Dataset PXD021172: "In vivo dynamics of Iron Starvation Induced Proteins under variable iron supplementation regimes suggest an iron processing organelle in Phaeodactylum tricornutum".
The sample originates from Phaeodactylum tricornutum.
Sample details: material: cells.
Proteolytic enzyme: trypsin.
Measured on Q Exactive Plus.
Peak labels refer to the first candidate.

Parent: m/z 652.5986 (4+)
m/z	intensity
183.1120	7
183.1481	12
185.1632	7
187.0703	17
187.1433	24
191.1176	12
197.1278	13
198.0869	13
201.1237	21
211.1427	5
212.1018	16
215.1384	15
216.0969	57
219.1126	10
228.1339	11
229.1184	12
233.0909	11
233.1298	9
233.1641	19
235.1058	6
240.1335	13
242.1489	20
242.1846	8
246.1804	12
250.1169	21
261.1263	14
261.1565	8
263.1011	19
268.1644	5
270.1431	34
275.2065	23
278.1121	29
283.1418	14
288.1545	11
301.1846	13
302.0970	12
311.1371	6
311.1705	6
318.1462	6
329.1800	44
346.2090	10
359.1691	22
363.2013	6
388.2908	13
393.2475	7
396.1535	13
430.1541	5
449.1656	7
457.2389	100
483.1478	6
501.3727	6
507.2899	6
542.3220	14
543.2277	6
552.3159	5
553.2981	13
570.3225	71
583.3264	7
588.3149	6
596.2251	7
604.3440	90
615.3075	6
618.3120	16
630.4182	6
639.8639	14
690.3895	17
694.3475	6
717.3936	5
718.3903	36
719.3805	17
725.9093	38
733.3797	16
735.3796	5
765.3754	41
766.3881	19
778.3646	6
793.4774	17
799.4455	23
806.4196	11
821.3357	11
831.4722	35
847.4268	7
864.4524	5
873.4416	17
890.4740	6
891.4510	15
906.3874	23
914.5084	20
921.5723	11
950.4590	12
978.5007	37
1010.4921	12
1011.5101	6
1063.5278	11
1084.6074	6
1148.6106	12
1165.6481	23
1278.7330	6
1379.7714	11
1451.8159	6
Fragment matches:
275.2065 y2+
388.2908 y3+
501.3727 y4+
630.4182 y5+
793.4774 y6+
921.5723 y7+
1165.6481 y9+
583.3264 y9++
1278.7330 y10+
639.8639 y10++
1379.7714 y11+
690.3895 y11++
725.9093 y12++
799.4455 y13++
216.0969 b2+
329.1800 b3+
457.2389 b4+
570.3225 b5+
733.3797 b6+
847.4268 b7+
1010.4921 b8+
1148.6106 y9-NH3+
717.3936 y12-NH3++
198.0869 b2-H2O+
311.1705 b3-H2O+
552.3159 b5-H2O+
553.2981 b5-NH3+
301.1846 a3+
Candidate peptides:
1. [Carbamidomethyl]-TGIQIYNYFATLDEKYEILKK [70%]
Observed mass: 2606.365 Da